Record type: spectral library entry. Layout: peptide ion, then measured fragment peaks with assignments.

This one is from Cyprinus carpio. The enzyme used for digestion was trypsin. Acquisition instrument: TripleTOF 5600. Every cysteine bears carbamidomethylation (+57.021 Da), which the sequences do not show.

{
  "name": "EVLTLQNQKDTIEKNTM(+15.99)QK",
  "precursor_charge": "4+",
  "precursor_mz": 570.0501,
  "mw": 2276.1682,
  "masses": [102.06, 129.10, 136.08, 183.11, 185.16, 187.14, 197.13, 201.12, 215.14, 226.08, 226.12, 229.12, 240.13, 242.15, 243.11, 258.15, 275.18, 278.11, 283.15, 299.14, 324.19, 337.13, 407.16, 407.22, 416.21, 422.21, 425.24, 470.18, 536.29, 550.29, 556.27, 573.31, 597.27, 615.31, 637.29, 638.31, 683.69, 698.34, 701.40, 716.35, 727.39, 734.37, 765.39, 766.38, 795.40, 797.40, 812.42, 813.41, 815.45, 815.46, 820.42, 820.94, 828.42, 830.45, 853.42, 886.46, 894.43, 895.42, 922.49, 943.52, 1044.57, 1722.85, 1834.93, 1935.97],
  "heights": [9, 28, 24, 37, 12, 47, 14, 32, 26, 13, 12, 27, 17, 16, 11, 17, 10, 19, 10, 28, 23, 10, 11, 52, 9, 9, 12, 18, 14, 11, 22, 14, 18, 21, 37, 11, 12, 11, 17, 21, 12, 10, 32, 18, 9, 28, 10, 100, 16, 29, 14, 11, 9, 35, 19, 12, 31, 11, 9, 9, 9, 12, 23, 14],
  "label": ["", "", "", "", "", "", "", "a2", "", "", "", "", "", "", "", "", "y2", "", "", "", "b3-H2O", "", "", "", "", "y3", "b4-H2O", "", "", "", "", "", "", "", "y5", "", "y17 3+", "", "", "", "", "", "y6", "", "", "y13 2+", "", "", "", "", "", "b14 2+", "", "", "", "", "y7", "", "", "y8-CH4SO", "y9-CH4SO", "", "y15", "y16"]
}
Confidence: confident